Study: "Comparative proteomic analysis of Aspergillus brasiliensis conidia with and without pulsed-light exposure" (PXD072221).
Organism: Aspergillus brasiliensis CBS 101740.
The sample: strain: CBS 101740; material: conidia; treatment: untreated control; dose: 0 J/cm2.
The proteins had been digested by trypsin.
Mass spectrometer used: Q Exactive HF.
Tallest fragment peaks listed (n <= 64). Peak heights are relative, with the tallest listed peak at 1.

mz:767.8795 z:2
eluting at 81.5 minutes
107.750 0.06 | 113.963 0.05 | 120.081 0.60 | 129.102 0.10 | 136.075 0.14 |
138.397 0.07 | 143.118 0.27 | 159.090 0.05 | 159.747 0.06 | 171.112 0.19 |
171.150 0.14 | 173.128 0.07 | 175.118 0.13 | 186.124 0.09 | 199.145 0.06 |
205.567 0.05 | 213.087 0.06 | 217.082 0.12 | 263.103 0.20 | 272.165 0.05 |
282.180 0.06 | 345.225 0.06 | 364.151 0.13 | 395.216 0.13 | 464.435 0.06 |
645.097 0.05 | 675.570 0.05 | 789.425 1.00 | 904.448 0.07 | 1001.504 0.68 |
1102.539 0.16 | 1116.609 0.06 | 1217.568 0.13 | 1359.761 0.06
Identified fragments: 120.081 = immonium F, 143.118 = a2, 171.112 = b2, 175.118 = y1, 213.087 = int(PD), 217.082 = int(DT), 263.103 = int(FD), 345.225 = y3, 364.151 = int(FDT), 395.216 = y7(2+), 789.425 = y7, 904.448 = y8, 1001.504 = y9, 1102.539 = y10, 1217.568 = y11
Sequence: GIFDTPDPFAEVAR (confidence 0.99)
Modifications: none | Error: -1.2 ppm | Backbone bonds with an ion: 8 of 13 | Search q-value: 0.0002 | Source protein: mRNA decay factor PAT1 domain-containing protein (ASPBRDRAFT_190467, A0A1L9V007) | Organism: Aspergillus brasiliensis | Measured neutral mass: 1533.744 Da | Order not fixed by the main ion series: G1-I2, P8-E11, V12-A13